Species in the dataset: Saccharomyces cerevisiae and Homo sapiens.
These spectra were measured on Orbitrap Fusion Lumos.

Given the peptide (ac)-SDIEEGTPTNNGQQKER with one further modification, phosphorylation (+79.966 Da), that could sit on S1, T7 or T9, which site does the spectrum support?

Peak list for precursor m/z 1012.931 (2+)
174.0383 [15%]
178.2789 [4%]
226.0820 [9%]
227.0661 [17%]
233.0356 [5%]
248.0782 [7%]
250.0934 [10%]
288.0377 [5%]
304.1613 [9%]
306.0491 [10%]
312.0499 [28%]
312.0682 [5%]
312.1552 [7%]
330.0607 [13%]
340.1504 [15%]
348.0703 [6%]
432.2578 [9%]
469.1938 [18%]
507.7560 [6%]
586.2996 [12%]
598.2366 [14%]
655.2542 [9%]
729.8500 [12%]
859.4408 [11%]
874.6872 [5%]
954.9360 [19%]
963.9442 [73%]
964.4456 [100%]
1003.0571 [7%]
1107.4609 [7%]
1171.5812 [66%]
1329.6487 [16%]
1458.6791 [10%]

Localized to S1: (ac)-S(ph)DIEEGTPTNNGQQKER. Ion evidence (y13²⁺ at 729.8500, y12 at 1329.6487 and y13 at 1458.6791) fits S1, not T7. Placement on S1 fits y10²⁺ at 586.2996, y10 at 1171.5812 and y12 at 1329.6487; placement on T9 does not.

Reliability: near certain
Assignments: 227.0661 b2-H3PO4, 304.1613 y2, 340.1504 b3-H3PO4, 432.2578 y3, 469.1938 b4-H3PO4, 586.2996 y10²⁺, 598.2366 b5-H3PO4, 655.2542 b6-H3PO4, 729.8500 y13²⁺, 859.4408 y7, 963.9442 parent-H3PO4²⁺, 964.4456 parent-H3PO4²⁺ iso1, 1171.5812 y10, 1329.6487 y12, 1458.6791 y13